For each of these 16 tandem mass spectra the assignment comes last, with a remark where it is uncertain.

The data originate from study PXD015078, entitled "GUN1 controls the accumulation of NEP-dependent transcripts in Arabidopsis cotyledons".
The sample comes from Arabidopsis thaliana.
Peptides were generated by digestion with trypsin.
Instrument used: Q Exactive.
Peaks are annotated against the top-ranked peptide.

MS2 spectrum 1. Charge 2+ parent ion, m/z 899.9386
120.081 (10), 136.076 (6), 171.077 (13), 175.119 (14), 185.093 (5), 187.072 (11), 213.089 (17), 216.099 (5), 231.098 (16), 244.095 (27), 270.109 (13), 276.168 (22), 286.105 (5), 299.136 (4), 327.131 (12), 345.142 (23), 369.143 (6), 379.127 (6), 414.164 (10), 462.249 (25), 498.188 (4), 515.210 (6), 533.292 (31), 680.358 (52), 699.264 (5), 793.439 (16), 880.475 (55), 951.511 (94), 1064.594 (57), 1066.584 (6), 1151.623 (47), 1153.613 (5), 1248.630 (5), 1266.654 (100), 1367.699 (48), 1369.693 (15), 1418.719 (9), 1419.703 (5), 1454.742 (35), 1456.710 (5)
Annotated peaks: y1+ = 175.119, y2+ = 276.168, y3+ = 462.249, y4+ = 533.292, y5+ = 680.358, y6+ = 793.439, y7+ = 880.475, y8+ = 951.511, y9+ = 1064.594, y10+ = 1151.623, y11+ = 1266.654, y12+ = 1367.699, y13+ = 1454.742, b3+ = 244.095, b4+ = 345.142, y11-H2O+ = 1248.630, b4-H2O+ = 327.131, b5-H2O+ = 414.164, b6-H2O+ = 515.210, a3+ = 216.099, GE internal = 187.072, ET-H2O internal = 213.089, ET internal = 231.098, imm F = 120.081
Suggested sequence: GGETSTN(+0.98)SIASIFAWTR (confident)
Precursor error: +5.2 ppm; Intensity explained: 87%; Bond coverage: 14 of 16; Neutral mass: 1797.863 Da

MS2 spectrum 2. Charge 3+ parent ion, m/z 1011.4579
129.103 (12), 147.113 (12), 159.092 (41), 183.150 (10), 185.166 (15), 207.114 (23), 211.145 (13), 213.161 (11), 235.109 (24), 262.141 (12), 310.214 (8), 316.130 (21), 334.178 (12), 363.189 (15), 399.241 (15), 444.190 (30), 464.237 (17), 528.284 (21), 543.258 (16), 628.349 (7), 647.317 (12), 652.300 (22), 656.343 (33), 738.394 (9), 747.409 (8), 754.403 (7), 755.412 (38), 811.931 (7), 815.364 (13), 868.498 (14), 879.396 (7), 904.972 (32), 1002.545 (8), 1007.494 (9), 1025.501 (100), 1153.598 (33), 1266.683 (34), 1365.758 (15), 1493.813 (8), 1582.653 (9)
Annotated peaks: y1+ = 147.113, y5+ = 647.317, y12+ = 1582.653, b2+ = 235.109, b3+ = 334.178, y1-H2O+ = 129.103, a2+ = 207.114, imm W = 159.092
Suggested sequence: SFVAEYPIVSIEDPFDQDDW(+31.99)EHYAK (doubtful)
Neutral mass: 3031.352 Da

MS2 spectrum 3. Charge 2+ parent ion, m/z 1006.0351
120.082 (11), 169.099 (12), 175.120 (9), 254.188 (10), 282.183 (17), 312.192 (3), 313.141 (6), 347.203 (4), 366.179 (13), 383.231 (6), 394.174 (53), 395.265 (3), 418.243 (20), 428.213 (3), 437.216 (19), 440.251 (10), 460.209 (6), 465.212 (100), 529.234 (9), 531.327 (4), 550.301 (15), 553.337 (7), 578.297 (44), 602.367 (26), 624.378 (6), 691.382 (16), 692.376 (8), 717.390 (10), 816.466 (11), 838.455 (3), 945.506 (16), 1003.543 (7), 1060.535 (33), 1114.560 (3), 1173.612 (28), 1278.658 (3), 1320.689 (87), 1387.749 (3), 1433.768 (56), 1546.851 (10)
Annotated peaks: y1+ = 175.120, y3+ = 347.203, y4+ = 418.243, y5+ = 531.327, y6+ = 602.367, y7+ = 717.390, y8+ = 816.466, y9+ = 945.506, y10+ = 1060.535, y11+ = 1173.612, y12+ = 1320.689, y13+ = 1433.768, y14+ = 1546.851, b4+ = 394.174, b5+ = 465.212, b6+ = 578.297, b7+ = 691.382, b8+ = 838.455, a4+ = 366.179, a5+ = 437.216, a6+ = 550.301, AP internal = 169.099, PAI internal = 282.183, PAII internal = 395.265, imm F = 120.082
Suggested sequence: (-18.01)-ENAPAIIFIDEVDAIATAR (leaning)
Neutral mass: 2010.056 Da

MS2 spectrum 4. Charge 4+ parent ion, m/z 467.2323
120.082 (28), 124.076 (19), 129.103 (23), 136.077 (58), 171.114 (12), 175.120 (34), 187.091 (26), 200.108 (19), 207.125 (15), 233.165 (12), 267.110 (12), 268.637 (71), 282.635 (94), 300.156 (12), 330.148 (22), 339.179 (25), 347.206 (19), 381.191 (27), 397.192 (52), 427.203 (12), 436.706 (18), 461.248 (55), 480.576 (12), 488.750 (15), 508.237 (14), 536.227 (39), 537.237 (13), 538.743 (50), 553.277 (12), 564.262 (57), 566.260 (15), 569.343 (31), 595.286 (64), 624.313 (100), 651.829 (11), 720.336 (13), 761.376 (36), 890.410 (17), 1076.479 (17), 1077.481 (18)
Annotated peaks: y1+ = 175.120, y3+ = 347.206, y4+ = 461.248, y5+ = 624.313, y6+ = 761.376, y6++ = 381.191, y7+ = 890.410, y9+ = 1076.479, y9++ = 538.743, y10++ = 595.286, y10+++ = 397.192, y11++ = 651.829, y12+++ = 480.576, b3+ = 330.148, b4+ = 427.203, b5+ = 564.262, b5++ = 282.635, b6++ = 339.179, b9++ = 488.750, b10++ = 553.277, y7-H2O++ = 436.706, LG internal = 171.114, EH internal = 267.110, LGE internal = 300.156, imm Y = 136.077, y9+ iso1 = 1077.481
Suggested sequence: M(+15.99)LS(-18.01)PHILGEEHYNTAR (fairly confident)
Precursor error: +5.9 ppm; Intensity explained: 72%; Bond coverage: 11 of 15; Neutral mass: 1864.900 Da

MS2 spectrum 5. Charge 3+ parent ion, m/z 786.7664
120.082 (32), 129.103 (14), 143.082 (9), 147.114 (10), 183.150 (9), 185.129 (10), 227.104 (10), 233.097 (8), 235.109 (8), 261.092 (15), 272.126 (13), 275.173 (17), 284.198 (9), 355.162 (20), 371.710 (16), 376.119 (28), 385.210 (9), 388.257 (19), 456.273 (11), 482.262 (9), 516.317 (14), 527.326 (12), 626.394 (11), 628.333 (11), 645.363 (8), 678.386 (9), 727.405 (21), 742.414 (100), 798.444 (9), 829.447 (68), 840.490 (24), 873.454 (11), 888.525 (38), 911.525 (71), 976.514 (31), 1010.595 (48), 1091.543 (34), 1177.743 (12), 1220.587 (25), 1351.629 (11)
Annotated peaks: y1+ = 147.114, y6+ = 678.386, y8+ = 888.525, y12++ = 645.363, b2+ = 185.129, b8+ = 873.454, y1-H2O+ = 129.103, imm F = 120.082
Suggested sequence: ALINM(+15.99)ISNPVNSTVPIAAEIFK (fairly confident)
Precursor error: +4.6 ppm; Intensity explained: 16%; Bond coverage: 6 of 21; Neutral mass: 2357.277 Da

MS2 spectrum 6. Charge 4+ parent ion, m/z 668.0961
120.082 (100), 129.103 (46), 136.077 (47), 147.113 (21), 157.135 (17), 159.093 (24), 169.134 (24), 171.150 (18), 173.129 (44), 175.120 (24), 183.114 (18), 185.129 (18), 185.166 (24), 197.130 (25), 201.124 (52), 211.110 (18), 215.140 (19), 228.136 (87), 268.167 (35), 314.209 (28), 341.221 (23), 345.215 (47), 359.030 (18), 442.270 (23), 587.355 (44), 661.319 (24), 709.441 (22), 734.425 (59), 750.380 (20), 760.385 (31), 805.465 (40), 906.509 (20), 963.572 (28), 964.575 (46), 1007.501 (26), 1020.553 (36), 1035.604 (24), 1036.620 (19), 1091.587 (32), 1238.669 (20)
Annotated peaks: y1+ = 147.113, y3+ = 345.215, y6+ = 587.355, y7+ = 734.425, y8+ = 805.465, y9+ = 906.509, y10+ = 1020.553, y11+ = 1091.587, y12+ = 1238.669, y14++ = 750.380, b2+ = 228.136, b3+ = 341.221, b4+ = 442.270, y1-H2O+ = 129.103, b2-NH3+ = 211.110, AL-CO internal = 157.135, PV-CO internal = 169.134, AL internal = 185.129, PV internal = 197.130, LT internal = 215.140, PVA internal = 268.167, imm F = 120.082
Suggested sequence: INLTPVALM(+15.99)EATC(+57.02)FANTAFGGKPTK at M+1 (confident)
Intensity explained: 60%; Bond coverage: 13 of 24; Neutral mass: 2668.355 Da (M+1 peak)

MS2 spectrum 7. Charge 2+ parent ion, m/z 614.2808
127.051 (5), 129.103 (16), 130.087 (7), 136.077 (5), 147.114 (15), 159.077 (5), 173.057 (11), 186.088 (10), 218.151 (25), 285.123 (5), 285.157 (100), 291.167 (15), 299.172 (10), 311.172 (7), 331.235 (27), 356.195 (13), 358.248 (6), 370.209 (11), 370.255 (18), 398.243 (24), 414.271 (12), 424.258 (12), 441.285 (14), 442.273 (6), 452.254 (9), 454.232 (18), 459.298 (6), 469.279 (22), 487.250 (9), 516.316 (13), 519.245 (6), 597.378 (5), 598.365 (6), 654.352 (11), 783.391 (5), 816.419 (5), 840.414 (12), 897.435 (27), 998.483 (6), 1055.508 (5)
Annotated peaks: y1+ = 147.114, y3+ = 291.167, y4+ = 454.232, y6+ = 654.352, y7+ = 783.391, y8+ = 840.414, y9+ = 897.435, y10+ = 998.483, y11+ = 1055.508, b2+ = 173.057, y1-H2O+ = 129.103, y1-NH3+ = 130.087, y11-H2O++ = 519.245, imm Y = 136.077
Suggested sequence: GN(+0.98)GTGGESIYGSK (fairly confident)
Precursor error: +4.5 ppm; Intensity explained: 29%; Bond coverage: 9 of 12; Neutral mass: 1226.547 Da

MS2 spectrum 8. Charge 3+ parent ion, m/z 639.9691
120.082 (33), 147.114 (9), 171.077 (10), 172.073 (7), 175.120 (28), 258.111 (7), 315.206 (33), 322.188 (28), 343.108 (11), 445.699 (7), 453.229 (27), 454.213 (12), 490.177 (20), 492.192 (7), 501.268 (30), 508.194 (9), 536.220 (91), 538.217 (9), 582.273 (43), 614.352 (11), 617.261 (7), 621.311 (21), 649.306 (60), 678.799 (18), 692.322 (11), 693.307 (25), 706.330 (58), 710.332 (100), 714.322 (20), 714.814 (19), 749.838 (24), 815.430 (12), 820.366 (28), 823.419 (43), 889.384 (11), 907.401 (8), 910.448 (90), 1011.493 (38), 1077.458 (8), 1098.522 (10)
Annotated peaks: y1+ = 175.120, y2+ = 322.188, y3+ = 453.229, y4+ = 582.273, y5+ = 710.332, y6+ = 823.419, y7+ = 910.448, y8+ = 1011.493, y9+ = 1098.522, b5+ = 536.220, b6+ = 649.306, b7+ = 706.330, b8+ = 820.366, b9+ = 907.401, y5-H2O+ = 692.322, y5-NH3+ = 693.307, b9-H2O+ = 889.384, b11-H2O+ = 1077.458, a6+ = 621.311, ST(-18.01) internal = 171.077, GN internal = 172.073, QE internal = 258.111, imm F = 120.082
Suggested sequence: M(+15.99)AST(-18.01)FIGNSTSIQEMFR (tentative); or M(+15.99)AS(-18.01)TFIGNSTSIQEMFR (tentative)
These differ only in where the modification sits.
Neutral mass: 1916.885 Da

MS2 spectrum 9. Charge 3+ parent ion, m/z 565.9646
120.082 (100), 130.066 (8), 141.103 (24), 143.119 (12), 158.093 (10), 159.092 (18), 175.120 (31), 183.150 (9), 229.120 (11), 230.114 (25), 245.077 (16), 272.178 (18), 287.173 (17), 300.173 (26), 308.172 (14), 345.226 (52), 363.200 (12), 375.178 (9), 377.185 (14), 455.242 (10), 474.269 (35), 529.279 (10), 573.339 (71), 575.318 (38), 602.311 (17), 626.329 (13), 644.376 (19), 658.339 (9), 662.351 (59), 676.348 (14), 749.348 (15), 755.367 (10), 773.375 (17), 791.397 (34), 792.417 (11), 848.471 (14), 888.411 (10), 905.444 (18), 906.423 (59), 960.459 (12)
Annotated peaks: y1+ = 175.120, y3+ = 363.200, y5+ = 573.339, y5++ = 287.173, y6+ = 644.376, y8+ = 848.471, y9++ = 474.269, b2+ = 308.172, b3+ = 455.242, b4+ = 602.311, b5+ = 749.348, b5++ = 375.178, b7+ = 905.444, y1-NH3+ = 158.093, b11-H2O++ = 658.339, imm F = 120.082
Suggested sequence: LH(+57.02)FFM(+15.99)VGFAPLTSR (tentative); or (+57.02)-LHFFM(+15.99)VGFAPLTSR (doubtful)
These differ only in where the modification sits.
Neutral mass: 1694.872 Da

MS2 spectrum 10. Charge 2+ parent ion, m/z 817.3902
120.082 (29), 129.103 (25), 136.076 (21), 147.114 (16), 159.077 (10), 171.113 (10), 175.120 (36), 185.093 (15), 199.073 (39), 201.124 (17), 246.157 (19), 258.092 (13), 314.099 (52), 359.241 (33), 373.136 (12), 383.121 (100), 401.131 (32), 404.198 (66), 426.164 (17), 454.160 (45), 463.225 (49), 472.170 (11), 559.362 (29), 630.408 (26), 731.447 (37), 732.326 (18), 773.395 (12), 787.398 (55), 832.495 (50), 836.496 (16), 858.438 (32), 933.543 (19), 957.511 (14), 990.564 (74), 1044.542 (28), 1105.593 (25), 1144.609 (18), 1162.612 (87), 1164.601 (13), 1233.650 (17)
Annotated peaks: y1+ = 175.120, y2+ = 246.157, y3+ = 359.241, y5+ = 559.362, y7+ = 731.447, y8+ = 832.495, y9+ = 933.543, y10+ = 990.564, y11+ = 1105.593, y12+ = 1162.612, y13+ = 1233.650, b2+ = 199.073, b3+ = 314.099, b4+ = 401.131, b5+ = 472.170, y12-H2O+ = 1144.609, b4-H2O+ = 383.121, b5-H2O+ = 454.160, a4+ = 373.136, SA internal = 159.077, SI internal = 201.124
Suggested sequence: TN(-17.03)DSAGDGTTTASILAR (leaning)
Neutral mass: 1632.766 Da

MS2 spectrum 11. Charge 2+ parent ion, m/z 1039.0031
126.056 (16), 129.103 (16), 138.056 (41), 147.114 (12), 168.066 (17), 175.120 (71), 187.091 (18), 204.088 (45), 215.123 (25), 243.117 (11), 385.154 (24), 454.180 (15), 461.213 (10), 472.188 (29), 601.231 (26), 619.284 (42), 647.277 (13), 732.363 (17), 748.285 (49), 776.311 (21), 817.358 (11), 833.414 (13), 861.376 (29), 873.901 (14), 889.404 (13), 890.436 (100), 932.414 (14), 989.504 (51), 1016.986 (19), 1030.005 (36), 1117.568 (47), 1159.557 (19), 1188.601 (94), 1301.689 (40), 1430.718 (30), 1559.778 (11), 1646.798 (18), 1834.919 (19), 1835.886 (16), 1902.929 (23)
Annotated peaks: y1+ = 175.120, y4+ = 461.213, y6+ = 619.284, y7+ = 732.363, y8+ = 833.414, y9+ = 890.436, y10+ = 989.504, y11+ = 1117.568, y12+ = 1188.601, y13+ = 1301.689, y14+ = 1430.718, y15+ = 1559.778, y16+ = 1646.798, b6+ = 647.277, b7+ = 776.311, b8+ = 889.404, b2-H2O+ = 243.117, prec-H2O++ = 1030.005
Suggested sequence: M(+15.99)IS(-18.01)TSEEIAQVGTISANGDR (tentative); or M(+15.99)IST(-18.01)SEEIAQVGTISANGDR (tentative)
These differ only in where the modification sits.
Neutral mass: 2075.992 Da

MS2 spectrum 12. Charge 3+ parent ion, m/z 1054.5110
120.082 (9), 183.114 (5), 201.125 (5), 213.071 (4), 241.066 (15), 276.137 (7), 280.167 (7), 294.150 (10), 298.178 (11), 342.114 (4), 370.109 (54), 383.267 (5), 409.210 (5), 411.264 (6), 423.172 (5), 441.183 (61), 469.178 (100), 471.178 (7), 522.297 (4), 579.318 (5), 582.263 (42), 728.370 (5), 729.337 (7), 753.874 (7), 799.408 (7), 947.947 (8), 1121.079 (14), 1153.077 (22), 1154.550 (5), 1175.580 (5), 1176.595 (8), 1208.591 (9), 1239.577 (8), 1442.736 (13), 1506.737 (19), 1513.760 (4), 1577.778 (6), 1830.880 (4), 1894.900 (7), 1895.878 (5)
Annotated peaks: y2+ = 294.150, y10+ = 1239.577, y13+ = 1506.737, y13++ = 753.874, y14+ = 1577.778, y17+ = 1894.900, y17++ = 947.947, y21++ = 1153.077, b2+ = 241.066, b3+ = 370.109, b4+ = 469.178, b5+ = 582.263, b6+ = 729.337, y10-CH4SO+ = 1175.580, y13-CH4SO+ = 1442.736, y17-CH4SO+ = 1830.880, y21-CH4SO++ = 1121.079, y22-NH3++ = 1208.591, a2+ = 213.071, a3+ = 342.114, a4+ = 441.183, SL-H2O internal = 183.114, SL internal = 201.125, FQ internal = 276.137, PSL-H2O internal = 280.167, PSL internal = 298.178, PSLI internal = 411.264, imm F = 120.082
Suggested sequence: C(+39.99)PEVLFQPSLIGMEAPGIHETTYNSIM(+15.99)K (tentative)
Neutral mass: 3160.511 Da

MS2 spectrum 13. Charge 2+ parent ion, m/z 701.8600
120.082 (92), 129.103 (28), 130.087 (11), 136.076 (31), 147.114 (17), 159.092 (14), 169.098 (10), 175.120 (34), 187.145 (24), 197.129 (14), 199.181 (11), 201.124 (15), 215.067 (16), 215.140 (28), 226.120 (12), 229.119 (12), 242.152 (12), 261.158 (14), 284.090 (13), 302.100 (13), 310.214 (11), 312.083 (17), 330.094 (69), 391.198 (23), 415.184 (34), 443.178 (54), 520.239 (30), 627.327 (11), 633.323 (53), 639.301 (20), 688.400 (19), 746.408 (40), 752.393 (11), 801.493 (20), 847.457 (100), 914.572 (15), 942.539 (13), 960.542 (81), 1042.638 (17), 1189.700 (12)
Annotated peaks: y1+ = 175.120, y3+ = 391.198, y4+ = 520.239, y5+ = 633.323, y6+ = 746.408, y7+ = 847.457, y8+ = 960.542, b2+ = 215.067, b3+ = 330.094, b4+ = 443.178, y8-H2O+ = 942.539, b3-H2O+ = 312.083, b6-H2O+ = 639.301, b7-H2O+ = 752.393, a3+ = 302.100, a4+ = 415.184, LT-CO internal = 187.145, LT-H2O internal = 197.129, DI-CO internal = 201.124, LT internal = 215.140, DI internal = 229.119
Suggested sequence: (+27.99)-EGDILTLLESER (fairly confident)
Precursor error: +4.8 ppm; Intensity explained: 65%; Bond coverage: 9 of 11; Neutral mass: 1401.705 Da

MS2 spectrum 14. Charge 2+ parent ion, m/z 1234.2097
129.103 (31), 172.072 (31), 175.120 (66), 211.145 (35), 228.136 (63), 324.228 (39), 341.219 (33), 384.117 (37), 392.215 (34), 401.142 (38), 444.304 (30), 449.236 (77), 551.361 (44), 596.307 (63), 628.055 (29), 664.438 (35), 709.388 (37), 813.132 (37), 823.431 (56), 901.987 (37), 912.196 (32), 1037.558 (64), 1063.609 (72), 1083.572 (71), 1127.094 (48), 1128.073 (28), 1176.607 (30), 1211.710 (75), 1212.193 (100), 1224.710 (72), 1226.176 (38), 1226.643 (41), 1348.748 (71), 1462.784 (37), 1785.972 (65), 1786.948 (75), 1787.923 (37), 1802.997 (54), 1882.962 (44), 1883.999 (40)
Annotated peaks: y1+ = 175.120, y3+ = 444.304, y16+ = 1802.997, y16++ = 901.987, y19++ = 1063.609, b2+ = 228.136, b3+ = 341.219, b5+ = 551.361, b6+ = 664.438, y16-NH3+ = 1785.972, prec-H2O++ = 1224.710, LPI internal = 324.228
Suggested sequence: LNLPILPTTTIGSFPQTVELRR at M+1 (leaning)
Neutral mass: 2466.405 Da (M+1 peak)

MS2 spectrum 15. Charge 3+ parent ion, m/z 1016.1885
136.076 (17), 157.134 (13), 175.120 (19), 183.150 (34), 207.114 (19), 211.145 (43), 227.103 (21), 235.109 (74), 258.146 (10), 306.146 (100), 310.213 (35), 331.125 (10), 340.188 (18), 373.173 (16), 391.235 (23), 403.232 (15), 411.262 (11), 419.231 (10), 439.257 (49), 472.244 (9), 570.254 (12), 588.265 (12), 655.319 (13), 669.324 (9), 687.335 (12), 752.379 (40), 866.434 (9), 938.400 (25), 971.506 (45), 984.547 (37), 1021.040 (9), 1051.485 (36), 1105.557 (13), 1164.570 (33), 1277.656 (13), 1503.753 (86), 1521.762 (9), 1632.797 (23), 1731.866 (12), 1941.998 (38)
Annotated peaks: y1+ = 175.120, y3+ = 403.232, y5+ = 655.319, y8+ = 938.400, y9+ = 1051.485, y10+ = 1164.570, y11+ = 1277.656, y13+ = 1503.753, y13++ = 752.379, y14+ = 1632.797, y15+ = 1731.866, y15++ = 866.434, y17+ = 1941.998, y17++ = 971.506, y18++ = 1021.040, b2+ = 235.109, b3+ = 306.146, b4+ = 419.231, b11+ = 1105.557, a2+ = 207.114, a4+ = 391.235, PI-CO internal = 183.150, PI internal = 211.145, EP internal = 227.103, SGL internal = 258.146, LVP internal = 310.213, SQD internal = 331.125, PEI internal = 340.188, DSGL internal = 373.173, PIVE internal = 439.257, imm Y = 136.076
Suggested sequence: YAAISQDSGLVPIVEPEILLD(-18.01)GEHDIDR (tentative); or YAAISQDSGLVPIVEPEILLDGE(-18.01)HDIDR (tentative)
These differ only in where the modification sits.
Neutral mass: 3045.544 Da

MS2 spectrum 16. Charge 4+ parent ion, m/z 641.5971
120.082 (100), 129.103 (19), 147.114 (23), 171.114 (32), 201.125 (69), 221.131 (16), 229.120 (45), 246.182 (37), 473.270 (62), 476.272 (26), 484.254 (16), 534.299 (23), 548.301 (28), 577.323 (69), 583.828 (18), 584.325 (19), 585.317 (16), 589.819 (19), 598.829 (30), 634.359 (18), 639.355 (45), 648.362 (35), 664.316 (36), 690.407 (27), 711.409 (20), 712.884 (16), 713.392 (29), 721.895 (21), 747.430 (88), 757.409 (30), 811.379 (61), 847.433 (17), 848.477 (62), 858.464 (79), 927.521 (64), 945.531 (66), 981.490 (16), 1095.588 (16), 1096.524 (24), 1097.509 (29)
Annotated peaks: -
Suggested sequence: unassigned
Neutral mass: 2562.359 Da